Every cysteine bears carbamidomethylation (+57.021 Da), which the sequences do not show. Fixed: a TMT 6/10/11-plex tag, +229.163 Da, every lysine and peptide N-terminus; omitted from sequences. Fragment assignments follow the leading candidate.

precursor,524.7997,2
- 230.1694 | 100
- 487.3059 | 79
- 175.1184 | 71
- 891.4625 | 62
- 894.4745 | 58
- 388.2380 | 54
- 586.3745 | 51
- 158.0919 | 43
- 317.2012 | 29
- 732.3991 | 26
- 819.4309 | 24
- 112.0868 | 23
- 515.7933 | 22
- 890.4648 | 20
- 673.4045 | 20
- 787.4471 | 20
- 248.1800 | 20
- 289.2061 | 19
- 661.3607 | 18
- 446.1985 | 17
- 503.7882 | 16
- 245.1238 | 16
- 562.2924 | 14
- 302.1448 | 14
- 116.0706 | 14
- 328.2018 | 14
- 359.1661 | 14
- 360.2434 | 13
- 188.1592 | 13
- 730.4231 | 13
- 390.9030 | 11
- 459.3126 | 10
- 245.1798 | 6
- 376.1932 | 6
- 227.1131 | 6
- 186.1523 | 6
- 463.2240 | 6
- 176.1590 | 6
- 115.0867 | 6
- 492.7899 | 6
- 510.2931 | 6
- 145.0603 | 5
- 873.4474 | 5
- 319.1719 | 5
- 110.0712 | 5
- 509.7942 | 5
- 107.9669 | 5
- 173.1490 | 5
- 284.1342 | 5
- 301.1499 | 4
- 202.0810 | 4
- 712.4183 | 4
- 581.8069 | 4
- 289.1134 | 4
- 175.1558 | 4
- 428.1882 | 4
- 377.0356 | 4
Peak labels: 175.1184 [y1 +R], 319.1719 [y3 +GS], 376.1932 [y4 +G], 463.2240 [y5 +S], 562.2924 [y6 +V], 661.3607 [y7 +V], 732.3991 [y8 +A], 317.2012 [b1 +S], 388.2380 [b2 +A], 487.3059 [b3 +V], 586.3745 [b4 +V], 673.4045 [b5 +S], 730.4231 [b6 +G], 787.4471 [b7 +G], 158.0919 [y1-17], 245.1238 [y2-17], 302.1448 [y3-17], 359.1661 [y4-17], 446.1985 [y5-17], 712.4183 [b6-18], 289.2061 [a1], 360.2434 [a2], 459.3126 [a3], 515.7933 [parent-18^2+], 145.0603 [int. SG], 202.0810 [int. SGG], 289.1134 [int. SGGS], 301.1499 [int. VSGG], 112.0868 [imm(R-17)], 230.1694 [whole tag]
Peptide call: SAVVSGGSR
Assignment confidence: 99%
Modifications: only the fixed ones
Chemical formula: C40[13C]4H78N13[15N]O15
Theoretical neutral mass: 1047.5876 Da
Precursor error: -2.6 ppm
Bonds covered: 8 of 8
Neutral mass: 1047.585 Da
Cleavage: one end was not made by the enzyme

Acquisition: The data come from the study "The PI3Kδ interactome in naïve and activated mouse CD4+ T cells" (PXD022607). The sample originates from Mus musculus. Affinity purification of biotin-tagged PI3K p110δ from primary mouse CD4+ T cells, compared with control purifications from BirA-only mice, identifies the p110δ interactome. Purifications from unstimulated and TCR-stimulated cells were compared, and the interactome of naïve CD4+ T cells was compared with that of IL-2-expanded T cell blasts. Three independent experiments were TMT10plex-labelled and pooled. The protease used was trypsin. Instrument: Q Exactive Plus, HCD.